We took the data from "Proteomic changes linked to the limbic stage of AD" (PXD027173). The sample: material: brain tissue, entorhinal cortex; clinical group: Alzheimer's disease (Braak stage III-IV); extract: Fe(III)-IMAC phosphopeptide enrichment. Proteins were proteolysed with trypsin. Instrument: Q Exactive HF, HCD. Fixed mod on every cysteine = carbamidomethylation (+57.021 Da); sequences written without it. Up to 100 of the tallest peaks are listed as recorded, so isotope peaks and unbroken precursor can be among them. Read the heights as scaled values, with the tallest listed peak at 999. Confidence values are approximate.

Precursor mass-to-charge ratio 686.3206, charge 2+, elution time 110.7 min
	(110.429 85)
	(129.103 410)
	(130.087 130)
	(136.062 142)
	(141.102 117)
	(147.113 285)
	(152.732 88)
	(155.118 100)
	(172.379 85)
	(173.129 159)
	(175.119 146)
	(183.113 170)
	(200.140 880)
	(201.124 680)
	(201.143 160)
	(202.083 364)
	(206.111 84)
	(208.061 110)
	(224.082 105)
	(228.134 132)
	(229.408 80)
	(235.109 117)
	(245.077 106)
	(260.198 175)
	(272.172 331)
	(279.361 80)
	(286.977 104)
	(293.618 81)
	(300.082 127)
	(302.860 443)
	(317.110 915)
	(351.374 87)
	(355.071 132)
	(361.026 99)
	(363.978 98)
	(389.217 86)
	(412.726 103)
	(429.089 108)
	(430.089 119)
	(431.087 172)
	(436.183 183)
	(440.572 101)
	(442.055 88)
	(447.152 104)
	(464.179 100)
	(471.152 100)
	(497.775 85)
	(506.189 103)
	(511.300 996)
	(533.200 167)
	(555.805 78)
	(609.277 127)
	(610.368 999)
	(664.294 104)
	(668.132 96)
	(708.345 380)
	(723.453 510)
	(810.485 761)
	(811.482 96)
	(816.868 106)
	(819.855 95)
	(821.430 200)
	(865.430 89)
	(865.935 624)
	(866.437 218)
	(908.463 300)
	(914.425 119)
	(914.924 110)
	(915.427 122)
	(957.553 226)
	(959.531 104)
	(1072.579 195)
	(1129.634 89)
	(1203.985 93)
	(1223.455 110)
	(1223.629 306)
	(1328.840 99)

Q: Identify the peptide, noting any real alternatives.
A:
* SNDFSIVGS[Phospho]LPR (prob. 0.99)

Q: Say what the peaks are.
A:
173.129 internal SI-CO
175.119 y1
183.113 internal SI-H2O
201.124 internal SI
202.083 b2
235.109 internal FS
272.172 y2
300.082 b3-NH3
317.110 b3
436.183 a4
447.152 b4-NH3
464.179 b4
511.300 y5-H3PO4
533.200 b5-H2O
609.277 y5
610.368 y6-H3PO4
664.294 b6
708.345 y6
723.453 y7-H3PO4
810.485 y8-H3PO4
811.482 y8-H3PO4+i
821.430 y7
908.463 y8
957.553 y9-H3PO4
1072.579 y10-H3PO4

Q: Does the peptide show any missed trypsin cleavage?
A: The peptide contains none.